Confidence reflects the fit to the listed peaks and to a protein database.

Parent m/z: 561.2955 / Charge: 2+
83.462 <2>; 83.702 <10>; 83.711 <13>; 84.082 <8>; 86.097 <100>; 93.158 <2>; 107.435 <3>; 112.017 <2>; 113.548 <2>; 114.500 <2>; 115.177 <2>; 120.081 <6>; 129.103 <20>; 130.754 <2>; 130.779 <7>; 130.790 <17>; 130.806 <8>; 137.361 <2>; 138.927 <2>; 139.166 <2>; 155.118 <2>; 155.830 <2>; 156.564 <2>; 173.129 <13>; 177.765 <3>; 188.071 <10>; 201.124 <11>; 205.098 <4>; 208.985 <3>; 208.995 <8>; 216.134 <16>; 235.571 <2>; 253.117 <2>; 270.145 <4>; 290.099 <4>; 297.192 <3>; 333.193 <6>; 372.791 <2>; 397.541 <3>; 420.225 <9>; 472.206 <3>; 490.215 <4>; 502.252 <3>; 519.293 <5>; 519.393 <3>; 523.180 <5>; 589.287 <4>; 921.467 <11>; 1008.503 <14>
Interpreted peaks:
* 84.082 = K-NH3 immonium
* 86.097 = L/I immonium
* 173.129 = a2
* 201.124 = b2
* 205.098 = y1
* 216.134 = int(SK)
* 270.145 = b3-H2O
* 290.099 = int(SSD)
* 333.193 = y2
* 420.225 = y3
* 472.206 = b5-H2O
* 490.215 = b5
* 519.293 = y4
* 921.467 = y8
* 1008.503 = y9
Candidate peptides:
- ISSSDLVSKW - 99%
Monoisotopic mass: 1120.5764 Da | Mass error: +0.0 ppm | Share of listed intensity explained: 56% | Bond coverage: 7 of 9 | Organism: Homo sapiens | Order taken from the database: S3-D5

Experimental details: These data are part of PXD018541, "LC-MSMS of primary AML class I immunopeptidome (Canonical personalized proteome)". organism=Homo sapiens. No protease was added before measurement. Instrument: Q Exactive HF.